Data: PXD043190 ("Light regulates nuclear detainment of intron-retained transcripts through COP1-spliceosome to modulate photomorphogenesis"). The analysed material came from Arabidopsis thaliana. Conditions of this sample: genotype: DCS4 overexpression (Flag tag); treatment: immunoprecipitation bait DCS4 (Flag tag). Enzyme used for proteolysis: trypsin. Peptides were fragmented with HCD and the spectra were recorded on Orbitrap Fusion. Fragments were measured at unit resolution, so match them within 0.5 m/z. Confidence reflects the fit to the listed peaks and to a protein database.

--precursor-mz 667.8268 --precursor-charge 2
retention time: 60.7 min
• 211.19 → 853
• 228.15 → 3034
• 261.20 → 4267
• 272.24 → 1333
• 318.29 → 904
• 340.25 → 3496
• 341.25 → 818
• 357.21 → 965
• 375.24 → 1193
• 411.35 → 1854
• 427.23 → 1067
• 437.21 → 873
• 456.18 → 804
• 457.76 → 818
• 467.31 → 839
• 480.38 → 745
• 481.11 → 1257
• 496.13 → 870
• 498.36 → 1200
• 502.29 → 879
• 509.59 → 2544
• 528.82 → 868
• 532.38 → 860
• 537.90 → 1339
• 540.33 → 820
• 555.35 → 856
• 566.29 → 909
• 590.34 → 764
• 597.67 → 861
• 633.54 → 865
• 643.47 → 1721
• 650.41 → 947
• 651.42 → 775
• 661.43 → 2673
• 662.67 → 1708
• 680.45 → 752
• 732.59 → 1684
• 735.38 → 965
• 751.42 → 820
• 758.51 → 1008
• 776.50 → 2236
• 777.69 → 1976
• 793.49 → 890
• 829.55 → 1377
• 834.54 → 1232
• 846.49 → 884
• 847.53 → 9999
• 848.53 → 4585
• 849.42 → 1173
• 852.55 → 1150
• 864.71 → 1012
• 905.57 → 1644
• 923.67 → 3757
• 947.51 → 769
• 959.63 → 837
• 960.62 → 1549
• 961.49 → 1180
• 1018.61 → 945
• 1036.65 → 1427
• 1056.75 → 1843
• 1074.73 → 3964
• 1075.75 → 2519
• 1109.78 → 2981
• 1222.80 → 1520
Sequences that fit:
* APLESYADIGGLE (0.99)
Modifications: none
Chemical formula: C59H91N13O22
Monoisotopic mass: 1333.6402 Da
Mass error: -0.8 ppm
Precursor neutral mass: 1333.639 Da
Explained peaks:
261.20: y2
318.29: y3
375.24: y4
411.35: b4
498.36: b5
661.43: b6
732.59: b7
847.53: b8
960.62: b9
1074.73: b11
480.38: b5-H2O
643.47: b6-H2O
829.55: b8-H2O
848.53: b8 isotope
961.49: b9 isotope
1075.75: b11 isotope